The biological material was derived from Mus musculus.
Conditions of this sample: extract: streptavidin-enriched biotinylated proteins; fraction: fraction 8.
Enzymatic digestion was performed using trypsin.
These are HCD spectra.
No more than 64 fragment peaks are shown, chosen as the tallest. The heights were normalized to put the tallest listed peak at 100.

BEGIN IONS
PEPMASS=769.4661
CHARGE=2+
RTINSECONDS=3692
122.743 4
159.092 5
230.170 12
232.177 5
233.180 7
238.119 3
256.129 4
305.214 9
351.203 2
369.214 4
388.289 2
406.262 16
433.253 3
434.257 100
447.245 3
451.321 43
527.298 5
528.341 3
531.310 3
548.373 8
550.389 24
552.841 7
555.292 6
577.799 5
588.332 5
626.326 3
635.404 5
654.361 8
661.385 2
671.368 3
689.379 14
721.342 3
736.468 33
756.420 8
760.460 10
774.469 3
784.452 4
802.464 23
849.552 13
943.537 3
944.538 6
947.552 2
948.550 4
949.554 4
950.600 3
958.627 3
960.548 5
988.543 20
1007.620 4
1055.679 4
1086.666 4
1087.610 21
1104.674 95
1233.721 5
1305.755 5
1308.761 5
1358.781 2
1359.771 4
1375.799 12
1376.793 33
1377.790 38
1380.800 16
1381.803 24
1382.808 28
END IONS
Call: [TMTpro]-EPGTLWVK[TMTpro] [0.99]
Molecular formula: C60[13C]14H118N12[15N]4O18 | Calculated mass: 1536.9161 Da | Matched intensity: 64% | Protein match: Nuclear receptor coactivator 7 (Ncoa7, Q6DFV7) | Residues: 575-582 | Taxon: Mus musculus | Observed mass: 1536.918 Da | Order not shown by the fragments: none
Annotation:
b1	434.26
y7	1104.67
y1	451.32
y3	736.47
y2	550.39
b5	802.46
b7	1087.61
b6	988.54
a1	406.26
b4	689.38
y4	849.55
p-H2O++	760.46
cleaved tag	305.21
internal-PGTLWV	654.36
y7++	552.84
internal-PGTLW	555.29
immonium W	159.09
b3	588.33
a6	960.55
y7-H2O	1086.67
y6	1007.62
internal-PGTL	369.21
b5-H2O	784.45
internal-PGT	256.13
y5	950.60
a5	774.47
b4-H2O	671.37
b2	531.31
internal-PGT-H2O	238.12
a4	661.39